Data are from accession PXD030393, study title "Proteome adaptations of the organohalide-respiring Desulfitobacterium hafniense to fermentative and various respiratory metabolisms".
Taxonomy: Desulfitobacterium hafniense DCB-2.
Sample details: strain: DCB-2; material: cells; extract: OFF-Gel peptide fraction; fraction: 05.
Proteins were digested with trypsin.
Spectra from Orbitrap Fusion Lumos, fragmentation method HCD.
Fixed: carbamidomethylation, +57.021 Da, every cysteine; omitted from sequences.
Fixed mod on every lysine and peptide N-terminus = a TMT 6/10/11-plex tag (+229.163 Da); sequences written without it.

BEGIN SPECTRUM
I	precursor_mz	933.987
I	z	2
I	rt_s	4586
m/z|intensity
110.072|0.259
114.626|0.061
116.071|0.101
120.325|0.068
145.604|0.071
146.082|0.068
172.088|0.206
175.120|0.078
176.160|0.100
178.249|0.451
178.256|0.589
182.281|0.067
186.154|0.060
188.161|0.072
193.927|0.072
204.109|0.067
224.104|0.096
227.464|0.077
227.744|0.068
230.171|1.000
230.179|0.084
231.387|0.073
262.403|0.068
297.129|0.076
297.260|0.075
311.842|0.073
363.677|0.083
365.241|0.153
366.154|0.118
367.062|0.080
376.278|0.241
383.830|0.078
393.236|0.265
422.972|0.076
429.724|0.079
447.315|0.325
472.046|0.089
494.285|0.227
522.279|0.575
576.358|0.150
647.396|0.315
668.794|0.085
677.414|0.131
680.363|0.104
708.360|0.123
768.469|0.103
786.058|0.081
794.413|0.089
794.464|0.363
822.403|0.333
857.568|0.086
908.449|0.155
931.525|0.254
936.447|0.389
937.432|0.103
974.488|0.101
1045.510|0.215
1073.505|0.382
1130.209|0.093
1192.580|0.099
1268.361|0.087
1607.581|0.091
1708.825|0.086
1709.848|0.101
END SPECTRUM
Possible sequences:
- YEWNNHFAEAK (confidence 0.99)
Chemical formula: C81[13C]8H125N19[15N]2O23 | Explained intensity: 57% | Cleavages seen: 10 of 10 | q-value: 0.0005 | Protein match: Glycosyl transferase family 2 (Dhaf_4188, B8FTV3) | Residues: 55-65 | Protein's organism: Desulfitobacterium hafniense | Measured neutral mass: 1865.959 Da | Stretches of unproven order: none
Assigned peaks: 376.278 is y1 +K; 447.315 is y2 +A; 576.358 is y3 +E; 647.396 is y4 +A; 794.464 is y5 +F; 931.525 is y6 +H; 393.236 is b1 +Y; 522.279 is b2 +E; 708.360 is b3 +W; 822.403 is b4 +N; 936.447 is b5 +N; 1073.505 is b6 +H; 365.241 is a1; 494.285 is a2; 680.363 is a3; 794.413 is a4; 908.449 is a5; 1045.510 is a6; 366.154 is internal NNH; 110.072 is imm. H; 230.171 is cleaved tag